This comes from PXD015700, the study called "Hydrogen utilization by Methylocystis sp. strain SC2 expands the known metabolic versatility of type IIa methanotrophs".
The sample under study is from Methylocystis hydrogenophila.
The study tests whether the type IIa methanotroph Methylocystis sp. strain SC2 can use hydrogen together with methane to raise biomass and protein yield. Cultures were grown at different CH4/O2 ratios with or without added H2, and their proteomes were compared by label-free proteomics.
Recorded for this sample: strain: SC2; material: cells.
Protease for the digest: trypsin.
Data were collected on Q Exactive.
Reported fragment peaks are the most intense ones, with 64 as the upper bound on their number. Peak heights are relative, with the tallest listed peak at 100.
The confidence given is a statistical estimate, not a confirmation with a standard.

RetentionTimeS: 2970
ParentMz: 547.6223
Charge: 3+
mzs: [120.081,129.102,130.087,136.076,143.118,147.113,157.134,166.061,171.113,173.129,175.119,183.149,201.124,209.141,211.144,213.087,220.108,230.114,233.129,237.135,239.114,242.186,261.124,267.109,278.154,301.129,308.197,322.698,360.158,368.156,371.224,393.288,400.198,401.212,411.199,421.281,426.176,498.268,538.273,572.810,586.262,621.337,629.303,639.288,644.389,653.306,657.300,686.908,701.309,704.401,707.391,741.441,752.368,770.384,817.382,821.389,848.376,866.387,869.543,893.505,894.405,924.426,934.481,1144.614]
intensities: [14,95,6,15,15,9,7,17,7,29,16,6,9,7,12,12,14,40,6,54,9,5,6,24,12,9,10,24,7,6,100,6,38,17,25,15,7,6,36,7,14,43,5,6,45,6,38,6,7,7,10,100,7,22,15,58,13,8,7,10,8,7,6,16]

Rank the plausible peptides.
VHYPPLLPADHPER 99%

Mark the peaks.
{"821.389": "y7", "237.135": "b2", "621.337": "y11++", "400.198": "b3", "538.273": "y4", "411.199": "y7++", "401.212": "y3", "1144.614": "y10", "175.119": "y1", "136.076": "imm. Y", "421.281": "int(PPLL)", "707.391": "b6", "308.197": "int(PPL)", "209.141": "a2", "572.810": "y10++", "653.306": "y5", "934.481": "y8", "261.124": "y4-NH3++"}
Probably co-isolated: HETFAALKPPFKPR (3+), giving b2 267.109, b3 368.156, b5 586.262, y5 644.389, b6 657.300, y6 741.441, b7 770.384